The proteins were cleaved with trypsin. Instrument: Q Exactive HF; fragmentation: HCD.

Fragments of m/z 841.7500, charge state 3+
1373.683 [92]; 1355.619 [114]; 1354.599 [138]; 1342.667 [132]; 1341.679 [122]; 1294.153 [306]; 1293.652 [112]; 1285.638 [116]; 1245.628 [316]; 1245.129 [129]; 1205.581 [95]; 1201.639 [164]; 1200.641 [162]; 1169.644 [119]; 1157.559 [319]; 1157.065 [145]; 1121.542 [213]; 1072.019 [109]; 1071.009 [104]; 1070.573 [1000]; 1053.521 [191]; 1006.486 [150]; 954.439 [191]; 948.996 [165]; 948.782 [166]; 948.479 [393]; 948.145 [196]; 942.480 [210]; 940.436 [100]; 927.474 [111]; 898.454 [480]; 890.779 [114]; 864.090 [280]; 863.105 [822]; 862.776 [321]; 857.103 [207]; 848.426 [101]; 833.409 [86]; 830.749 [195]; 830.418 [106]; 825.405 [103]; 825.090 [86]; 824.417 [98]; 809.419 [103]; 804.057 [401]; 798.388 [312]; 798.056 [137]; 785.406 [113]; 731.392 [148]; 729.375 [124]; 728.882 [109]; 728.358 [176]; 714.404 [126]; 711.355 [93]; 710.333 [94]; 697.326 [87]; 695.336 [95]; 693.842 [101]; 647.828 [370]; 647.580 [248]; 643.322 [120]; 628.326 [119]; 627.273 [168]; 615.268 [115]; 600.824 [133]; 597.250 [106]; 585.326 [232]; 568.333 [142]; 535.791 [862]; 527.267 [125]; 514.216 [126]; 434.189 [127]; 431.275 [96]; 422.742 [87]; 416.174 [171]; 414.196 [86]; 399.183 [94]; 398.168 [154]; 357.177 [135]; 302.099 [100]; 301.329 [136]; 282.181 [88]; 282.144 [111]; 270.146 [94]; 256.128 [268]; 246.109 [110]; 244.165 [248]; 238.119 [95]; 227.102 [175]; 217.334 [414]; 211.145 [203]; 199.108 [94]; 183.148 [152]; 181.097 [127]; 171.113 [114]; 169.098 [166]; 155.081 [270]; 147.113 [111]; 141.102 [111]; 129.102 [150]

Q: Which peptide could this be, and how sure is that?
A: IPATEDTPEVEGDVPELYHQRK (confidence 0.99)

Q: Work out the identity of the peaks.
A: y1-H2O 129.10, y1 147.11, a2 183.15, b2 211.15, int(PAT) 270.15, b3 282.18, int(EGD) 302.10, y6^2+ 422.74, y3 431.28, int(PATED) 514.22, y8^2+ 535.79, y4 568.33, y9^2+ 585.33, b7-H2O 710.33, b7 728.36, y5 731.39, y13^2+ 785.41, y21^3+ 804.06, b8 825.41, y15^2+ 898.45, b9 954.44, y17^2+ 1006.49, b10 1053.52, y8 1070.57, y18^2+ 1071.01, y19^2+ 1121.54, y20^2+ 1157.07, y20^2+ iso1 1157.56, y9 1169.64, y21^2+ 1205.58, y11 1341.68, b13 1354.60